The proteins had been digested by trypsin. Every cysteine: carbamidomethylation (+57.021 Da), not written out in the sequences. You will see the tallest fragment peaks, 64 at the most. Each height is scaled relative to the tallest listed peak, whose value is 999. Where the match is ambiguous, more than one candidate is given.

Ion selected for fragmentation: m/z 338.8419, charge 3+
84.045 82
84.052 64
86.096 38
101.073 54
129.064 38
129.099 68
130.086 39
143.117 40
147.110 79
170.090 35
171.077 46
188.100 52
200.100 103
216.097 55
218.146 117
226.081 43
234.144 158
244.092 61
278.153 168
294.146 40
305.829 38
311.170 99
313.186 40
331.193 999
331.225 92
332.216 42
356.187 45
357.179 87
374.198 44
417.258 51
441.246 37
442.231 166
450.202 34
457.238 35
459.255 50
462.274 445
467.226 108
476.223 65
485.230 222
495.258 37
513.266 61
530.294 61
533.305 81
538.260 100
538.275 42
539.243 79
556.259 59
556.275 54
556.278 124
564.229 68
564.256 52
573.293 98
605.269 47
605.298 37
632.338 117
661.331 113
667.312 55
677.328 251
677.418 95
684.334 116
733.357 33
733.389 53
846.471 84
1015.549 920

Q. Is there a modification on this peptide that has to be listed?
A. No, none to report.

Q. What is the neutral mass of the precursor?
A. Using (m/z − 1.00728) × 3, the mass is 1013.504 Da.

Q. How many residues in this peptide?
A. 9 residues.

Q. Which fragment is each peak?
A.
84.045: Imm-E-H2O
86.096: Imm-L/I
130.086: y1-NH3
216.097: a2
226.081: b2-H2O
234.144: y2
244.092: b2
313.186: y3-H2O
331.193: y3
357.179: b3
441.246: y4-H2O
442.231: y4-NH3
457.238: a4
459.255: y4
467.226: b4-H2O
485.230: b4
513.266: y5-NH3
530.294: y5
538.260: b5-H2O
539.243: b5-NH3
556.275: b5
667.312: b6-NH3
684.334: b6

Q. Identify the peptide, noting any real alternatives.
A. ENLQAQPSK, probability 99%